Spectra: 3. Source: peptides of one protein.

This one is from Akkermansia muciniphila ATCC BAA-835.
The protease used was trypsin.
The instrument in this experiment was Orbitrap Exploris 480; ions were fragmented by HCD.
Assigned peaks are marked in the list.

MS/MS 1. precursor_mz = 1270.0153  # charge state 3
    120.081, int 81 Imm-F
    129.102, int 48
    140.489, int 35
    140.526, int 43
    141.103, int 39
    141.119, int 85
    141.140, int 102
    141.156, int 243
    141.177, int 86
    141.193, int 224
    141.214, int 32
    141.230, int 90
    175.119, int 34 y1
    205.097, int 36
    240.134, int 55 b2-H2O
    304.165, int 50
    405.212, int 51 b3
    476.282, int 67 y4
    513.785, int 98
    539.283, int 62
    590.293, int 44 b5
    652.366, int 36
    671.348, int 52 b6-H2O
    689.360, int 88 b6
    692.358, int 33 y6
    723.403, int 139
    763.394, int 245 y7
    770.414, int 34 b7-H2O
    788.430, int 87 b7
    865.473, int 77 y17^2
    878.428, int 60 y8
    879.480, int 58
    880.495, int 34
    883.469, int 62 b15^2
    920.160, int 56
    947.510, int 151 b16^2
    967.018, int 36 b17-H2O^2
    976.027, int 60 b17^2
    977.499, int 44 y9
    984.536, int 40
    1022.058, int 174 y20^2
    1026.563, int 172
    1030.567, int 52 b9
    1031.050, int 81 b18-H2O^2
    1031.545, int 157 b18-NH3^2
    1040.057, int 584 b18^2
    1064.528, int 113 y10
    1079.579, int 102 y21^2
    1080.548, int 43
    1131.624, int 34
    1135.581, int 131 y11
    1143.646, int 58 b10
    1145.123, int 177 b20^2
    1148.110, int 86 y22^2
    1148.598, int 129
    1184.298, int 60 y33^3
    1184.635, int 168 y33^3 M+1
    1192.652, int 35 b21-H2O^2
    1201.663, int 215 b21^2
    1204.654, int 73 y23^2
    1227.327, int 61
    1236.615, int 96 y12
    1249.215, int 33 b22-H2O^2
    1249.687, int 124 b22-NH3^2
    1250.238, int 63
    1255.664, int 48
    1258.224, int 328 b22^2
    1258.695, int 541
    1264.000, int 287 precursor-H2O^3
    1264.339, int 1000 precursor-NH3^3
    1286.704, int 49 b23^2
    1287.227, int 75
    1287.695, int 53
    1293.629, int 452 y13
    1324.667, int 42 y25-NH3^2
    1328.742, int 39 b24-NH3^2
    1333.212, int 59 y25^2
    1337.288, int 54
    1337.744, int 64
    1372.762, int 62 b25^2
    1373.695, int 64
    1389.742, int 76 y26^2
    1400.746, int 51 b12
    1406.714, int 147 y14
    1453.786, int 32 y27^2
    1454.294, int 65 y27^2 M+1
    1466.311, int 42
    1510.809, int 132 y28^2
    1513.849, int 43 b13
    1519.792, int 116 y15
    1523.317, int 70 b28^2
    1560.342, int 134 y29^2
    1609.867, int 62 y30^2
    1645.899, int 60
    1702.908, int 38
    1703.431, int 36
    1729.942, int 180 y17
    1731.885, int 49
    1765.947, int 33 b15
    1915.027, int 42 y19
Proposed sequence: EKFNAVVNKIQELHDKGQPILIGTASVDASETLSR [very high]

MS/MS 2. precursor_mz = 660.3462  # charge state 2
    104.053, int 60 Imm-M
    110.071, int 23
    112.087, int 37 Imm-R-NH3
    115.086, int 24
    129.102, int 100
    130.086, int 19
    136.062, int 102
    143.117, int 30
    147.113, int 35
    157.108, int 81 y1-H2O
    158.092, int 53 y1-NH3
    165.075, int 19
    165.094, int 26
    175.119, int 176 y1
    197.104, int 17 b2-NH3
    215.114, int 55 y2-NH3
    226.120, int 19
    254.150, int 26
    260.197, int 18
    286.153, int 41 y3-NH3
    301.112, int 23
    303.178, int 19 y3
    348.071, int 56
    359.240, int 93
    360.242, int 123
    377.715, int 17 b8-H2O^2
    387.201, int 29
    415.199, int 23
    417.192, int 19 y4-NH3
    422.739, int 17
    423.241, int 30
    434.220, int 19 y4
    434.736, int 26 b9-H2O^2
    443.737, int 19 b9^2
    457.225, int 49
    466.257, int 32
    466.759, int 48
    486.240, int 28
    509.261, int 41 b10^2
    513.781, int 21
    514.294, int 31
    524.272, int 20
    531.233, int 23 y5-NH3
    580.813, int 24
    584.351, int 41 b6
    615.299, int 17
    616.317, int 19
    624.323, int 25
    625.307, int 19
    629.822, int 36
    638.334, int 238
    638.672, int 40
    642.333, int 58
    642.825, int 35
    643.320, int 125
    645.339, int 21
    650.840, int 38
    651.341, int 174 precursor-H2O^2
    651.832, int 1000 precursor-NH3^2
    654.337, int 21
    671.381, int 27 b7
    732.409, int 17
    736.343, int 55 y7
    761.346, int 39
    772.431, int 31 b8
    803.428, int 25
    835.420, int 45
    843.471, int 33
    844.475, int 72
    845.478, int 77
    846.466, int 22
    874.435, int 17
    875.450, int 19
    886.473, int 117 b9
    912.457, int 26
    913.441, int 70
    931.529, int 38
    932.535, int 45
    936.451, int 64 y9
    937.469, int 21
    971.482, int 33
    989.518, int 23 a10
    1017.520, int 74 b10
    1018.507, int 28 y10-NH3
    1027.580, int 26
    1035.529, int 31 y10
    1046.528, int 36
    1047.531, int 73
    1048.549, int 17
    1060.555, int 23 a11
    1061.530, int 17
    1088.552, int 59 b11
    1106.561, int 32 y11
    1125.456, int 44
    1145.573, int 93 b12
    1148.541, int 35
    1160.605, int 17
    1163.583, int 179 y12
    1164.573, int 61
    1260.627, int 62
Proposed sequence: RGAVTVSTNMAGR [very high]

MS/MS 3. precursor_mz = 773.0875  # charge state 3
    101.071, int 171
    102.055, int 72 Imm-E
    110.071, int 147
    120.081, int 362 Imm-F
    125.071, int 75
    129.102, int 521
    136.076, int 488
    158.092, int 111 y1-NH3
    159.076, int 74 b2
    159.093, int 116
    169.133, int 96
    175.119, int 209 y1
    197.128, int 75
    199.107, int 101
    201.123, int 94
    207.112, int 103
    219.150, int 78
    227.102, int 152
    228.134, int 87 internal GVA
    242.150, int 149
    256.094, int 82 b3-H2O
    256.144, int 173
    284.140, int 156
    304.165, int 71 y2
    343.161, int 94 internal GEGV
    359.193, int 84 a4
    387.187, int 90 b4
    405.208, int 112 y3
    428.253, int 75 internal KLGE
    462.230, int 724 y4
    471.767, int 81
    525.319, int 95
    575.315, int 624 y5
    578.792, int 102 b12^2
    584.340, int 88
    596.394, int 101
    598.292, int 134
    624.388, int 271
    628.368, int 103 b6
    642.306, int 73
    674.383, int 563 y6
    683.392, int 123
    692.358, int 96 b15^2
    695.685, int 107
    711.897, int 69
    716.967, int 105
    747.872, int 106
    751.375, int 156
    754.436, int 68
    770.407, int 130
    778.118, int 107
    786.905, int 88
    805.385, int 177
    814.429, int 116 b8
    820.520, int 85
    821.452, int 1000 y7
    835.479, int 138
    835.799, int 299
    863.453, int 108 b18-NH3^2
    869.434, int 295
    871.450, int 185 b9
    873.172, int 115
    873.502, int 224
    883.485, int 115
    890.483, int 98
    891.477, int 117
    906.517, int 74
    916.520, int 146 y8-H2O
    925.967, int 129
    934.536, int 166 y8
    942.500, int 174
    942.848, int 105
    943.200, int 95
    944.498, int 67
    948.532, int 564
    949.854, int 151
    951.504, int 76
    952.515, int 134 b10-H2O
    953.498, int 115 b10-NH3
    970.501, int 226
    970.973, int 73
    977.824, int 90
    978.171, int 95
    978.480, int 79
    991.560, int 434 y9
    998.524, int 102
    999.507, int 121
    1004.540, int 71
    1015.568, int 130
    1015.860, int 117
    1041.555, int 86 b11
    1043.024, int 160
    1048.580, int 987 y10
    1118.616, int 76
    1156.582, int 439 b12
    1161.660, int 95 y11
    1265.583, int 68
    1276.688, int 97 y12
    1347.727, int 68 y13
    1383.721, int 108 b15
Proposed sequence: GTDIKLGEGVADLGGLFVLGTER [very high]

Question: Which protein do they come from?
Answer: Protein translocase subunit SecA (secA, B2UPV6).

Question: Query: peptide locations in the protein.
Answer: EKFNAVVNKIQELHDKGQPILIGTASVDASETLSR (606-640), RGAVTVSTNMAGR (670-682), GTDIKLGEGVADLGGLFVLGTER (683-705).

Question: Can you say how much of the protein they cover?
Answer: The covered part amounts to 71 of 1117 residues (6%).